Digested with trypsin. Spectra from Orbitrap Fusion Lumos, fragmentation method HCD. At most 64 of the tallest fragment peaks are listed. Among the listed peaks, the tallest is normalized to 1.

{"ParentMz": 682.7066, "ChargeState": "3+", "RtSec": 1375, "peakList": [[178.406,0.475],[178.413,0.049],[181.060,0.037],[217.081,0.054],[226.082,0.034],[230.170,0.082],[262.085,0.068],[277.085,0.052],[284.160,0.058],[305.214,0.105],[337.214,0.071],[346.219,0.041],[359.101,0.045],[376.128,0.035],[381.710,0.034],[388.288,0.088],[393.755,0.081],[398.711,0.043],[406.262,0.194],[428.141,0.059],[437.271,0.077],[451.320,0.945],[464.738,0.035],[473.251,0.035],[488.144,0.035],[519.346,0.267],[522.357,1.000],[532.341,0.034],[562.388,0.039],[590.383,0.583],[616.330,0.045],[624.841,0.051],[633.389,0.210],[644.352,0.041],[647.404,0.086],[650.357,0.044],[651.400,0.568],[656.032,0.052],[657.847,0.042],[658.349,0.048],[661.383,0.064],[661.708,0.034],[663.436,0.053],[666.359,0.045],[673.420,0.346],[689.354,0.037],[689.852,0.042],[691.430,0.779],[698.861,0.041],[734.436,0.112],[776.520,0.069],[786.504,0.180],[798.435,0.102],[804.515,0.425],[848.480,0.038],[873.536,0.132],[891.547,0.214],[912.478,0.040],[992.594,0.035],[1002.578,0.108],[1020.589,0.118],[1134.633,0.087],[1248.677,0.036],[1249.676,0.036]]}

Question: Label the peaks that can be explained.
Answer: {"y2": 522.357, "y1": 451.320, "b4": 691.430, "b3": 590.383, "y3": 651.400, "b5": 804.515, "b4-H2O": 673.420, "b2": 519.346, "b6": 891.547, "y3-H2O": 633.389, "b1": 406.262, "b5-H2O": 786.504, "b6-H2O": 873.536, "b7": 1020.589, "y4-CH4SO": 734.436, "b7-H2O": 1002.578, "tag ion": 305.214, "y4": 798.435, "b8": 1134.633, "a5": 776.520, "int. NM(+15.99)": 262.085, "int. SE": 217.081, "a4": 663.436, "int. M(+15.99)E": 277.085, "y5": 912.478, "a3": 562.388, "y5-CH4SO": 848.480, "b9+i": 1249.676, "b9": 1248.677, "int. NNM(+15.99)": 376.128, "a7": 992.594}

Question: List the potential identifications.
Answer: (+304.21)-TLATLSENNM(+15.99)EAK(+304.21)
Estimated confidence: secure, 99%
Runners-up: -

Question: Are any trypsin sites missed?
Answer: The peptide contains none.

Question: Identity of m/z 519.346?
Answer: The signal at m/z 519.346 is annotated b2: the first 2 residues (TL), charge 1+.